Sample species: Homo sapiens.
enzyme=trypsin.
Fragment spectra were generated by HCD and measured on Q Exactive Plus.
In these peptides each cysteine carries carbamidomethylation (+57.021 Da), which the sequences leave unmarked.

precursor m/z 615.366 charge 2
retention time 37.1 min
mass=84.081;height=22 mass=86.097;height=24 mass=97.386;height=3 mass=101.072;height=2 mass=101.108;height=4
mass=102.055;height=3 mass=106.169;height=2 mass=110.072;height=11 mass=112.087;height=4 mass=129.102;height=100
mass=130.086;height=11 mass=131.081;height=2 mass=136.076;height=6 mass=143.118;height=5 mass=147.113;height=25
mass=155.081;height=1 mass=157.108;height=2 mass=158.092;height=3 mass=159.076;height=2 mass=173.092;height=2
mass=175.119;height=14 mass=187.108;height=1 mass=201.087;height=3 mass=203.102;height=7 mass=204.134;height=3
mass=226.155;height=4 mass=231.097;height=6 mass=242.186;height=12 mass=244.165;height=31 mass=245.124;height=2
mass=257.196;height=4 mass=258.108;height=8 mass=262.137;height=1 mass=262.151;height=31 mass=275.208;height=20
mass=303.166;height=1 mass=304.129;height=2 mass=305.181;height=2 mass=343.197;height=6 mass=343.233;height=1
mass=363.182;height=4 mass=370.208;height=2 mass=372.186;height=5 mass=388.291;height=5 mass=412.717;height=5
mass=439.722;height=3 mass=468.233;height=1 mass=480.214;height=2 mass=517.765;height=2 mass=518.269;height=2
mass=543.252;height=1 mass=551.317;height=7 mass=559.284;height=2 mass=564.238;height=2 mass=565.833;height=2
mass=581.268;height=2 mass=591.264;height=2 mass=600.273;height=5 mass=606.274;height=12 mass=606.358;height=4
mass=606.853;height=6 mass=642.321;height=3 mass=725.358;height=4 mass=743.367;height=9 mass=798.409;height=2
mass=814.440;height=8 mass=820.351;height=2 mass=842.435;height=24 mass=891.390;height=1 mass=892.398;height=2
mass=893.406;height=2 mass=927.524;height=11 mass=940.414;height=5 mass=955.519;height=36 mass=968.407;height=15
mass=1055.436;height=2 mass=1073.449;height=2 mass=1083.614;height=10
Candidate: REQEVTVLKK - 99%
Formula: C53H96N16O17
Calculated monoisotopic mass: 1228.7139 Da
Share of listed intensity explained: 58%
From protein: Myosin-11 (MYH11, P35749)
Residues: 1172-1181
Protein's organism: Homo sapiens
Measured neutral mass: 1228.717 Da
Residues the ladder does not order: R1-E4
Explained peaks:
147.113 y1
275.208 y2
388.291 y3
543.252 b4
642.321 b5
743.367 b6
372.186 b6(2+)
842.435 b7
955.519 b8
1083.614 b9
129.102 y1-H2O
130.086 y1-NH3
257.196 y2-H2O
725.358 b6-H2O
363.182 b6-H2O(2+)
412.717 b7-H2O(2+)
814.440 a7
927.524 a8
606.358 p-H2O(2+)
606.853 p-NH3(2+)
84.081 Imm-K-NH3
86.097 Imm-L/I
101.072 Imm-Q
101.108 Imm-K
102.055 Imm-E
112.087 Imm-R-NH3